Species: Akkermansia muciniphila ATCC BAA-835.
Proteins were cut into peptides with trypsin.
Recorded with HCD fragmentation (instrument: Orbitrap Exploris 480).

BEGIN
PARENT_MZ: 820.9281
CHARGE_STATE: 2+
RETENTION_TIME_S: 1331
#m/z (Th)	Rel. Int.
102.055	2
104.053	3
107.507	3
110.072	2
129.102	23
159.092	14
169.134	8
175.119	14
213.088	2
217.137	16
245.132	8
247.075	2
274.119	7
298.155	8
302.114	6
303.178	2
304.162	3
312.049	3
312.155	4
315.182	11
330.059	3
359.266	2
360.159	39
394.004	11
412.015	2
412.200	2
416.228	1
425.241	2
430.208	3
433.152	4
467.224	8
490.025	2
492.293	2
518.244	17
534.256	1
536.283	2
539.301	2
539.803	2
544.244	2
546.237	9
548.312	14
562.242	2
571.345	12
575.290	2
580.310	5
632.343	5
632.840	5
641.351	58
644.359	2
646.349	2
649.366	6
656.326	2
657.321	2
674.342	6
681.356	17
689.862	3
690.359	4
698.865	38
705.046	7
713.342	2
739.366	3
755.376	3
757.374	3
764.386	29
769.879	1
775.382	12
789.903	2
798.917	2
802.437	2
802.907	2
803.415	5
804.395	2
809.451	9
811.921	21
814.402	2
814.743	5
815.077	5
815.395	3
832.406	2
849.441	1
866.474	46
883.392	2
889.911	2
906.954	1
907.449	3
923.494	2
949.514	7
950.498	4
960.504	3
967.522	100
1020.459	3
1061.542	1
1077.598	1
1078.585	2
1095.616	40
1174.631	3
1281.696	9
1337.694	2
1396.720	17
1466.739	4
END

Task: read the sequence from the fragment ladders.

The precursor appears at m/z 820.9281 with charge 2+; its neutral mass is 1639.842 Da.

y series | from C-terminus | start H2O + H+ (19.018):
y1 175.119: +156.101 = R
y2 304.162: +129.043 = E
y3 467.224: +163.062 = Y
y4 580.310: +113.086 = L/I
y5 681.356: +101.046 = T
y6 809.451: +128.095 = K
y7 866.474: +57.023 = G
y8 967.522: +101.048 = T
y9 1095.616: +128.094 = K
y10 1281.696: +186.080 = W
y11 1396.720: +115.024 = D
Mass difference, last y ion to MH+: 244.13 = a gap consistent with F + P, or L/I + M

b-ion series, N-terminus onward, starting at 1.007 (a proton):
b2 245.132: +244.125 = a gap consistent with F + P, or L/I + M
b3 360.159: +115.027 = D
b4 546.237: +186.078 = W
b6 775.382: +229.145 = a gap consistent with K + T
b7 832.406: +57.024 = G
b8 960.504: +128.098 = K
b9 1061.542: +101.038 = T
b10 1174.631: +113.089 = L/I
b11 1337.694: +163.063 = Y
b12 1466.739: +129.045 = E
Final b -> MH+ less water: 156.10 = R

Partial sequence: [244.125 Da]DWKTGKTLYER. Mass does not tell L from I, so L stands for either.

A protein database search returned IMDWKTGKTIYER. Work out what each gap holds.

IM accounts for the 244.125 gap (calc. 244.125).
The peptide's calculated mass is 1639.839 Da.

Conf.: 99%
Ion assignments: 175.119 = y1, 304.162 = y2, 467.224 = y3, 580.310 = y4, 681.356 = y5, 809.451 = y6, 866.474 = y7, 967.522 = y8, 1095.616 = y9, 548.312 = y9 2+, 1281.696 = y10, 641.351 = y10 2+, 1396.720 = y11, 698.865 = y11 2+, 764.386 = y12 2+, 245.132 = b2, 360.159 = b3, 546.237 = b4, 775.382 = b6, 832.406 = b7, 960.504 = b8, 1061.542 = b9, 1174.631 = b10, 1337.694 = b11, 1466.739 = b12, 849.441 = y7-NH3, 949.514 = y8-H2O, 950.498 = y8-NH3, 1077.598 = y9-H2O, 1078.585 = y9-NH3, 539.301 = y9-H2O 2+, 539.803 = y9-NH3 2+, 632.343 = y10-H2O 2+, 632.840 = y10-NH3 2+, 689.862 = y11-H2O 2+, 755.376 = y12-H2O 2+, 656.326 = b5-H2O, 757.374 = b6-H2O, 217.137 = a2, 518.244 = a4, 811.921 = parent-H2O 2+, 247.075 = int MD, 274.119 = int DW-CO, 302.114 = int DW, 315.182 = int WK, 416.228 = int WKT, 430.208 = int DWK, 433.152 = int MDW, 102.055 = immonium E, 104.053 = immonium M, 159.092 = immonium W, 690.359 = y11-H2O 2+ isotope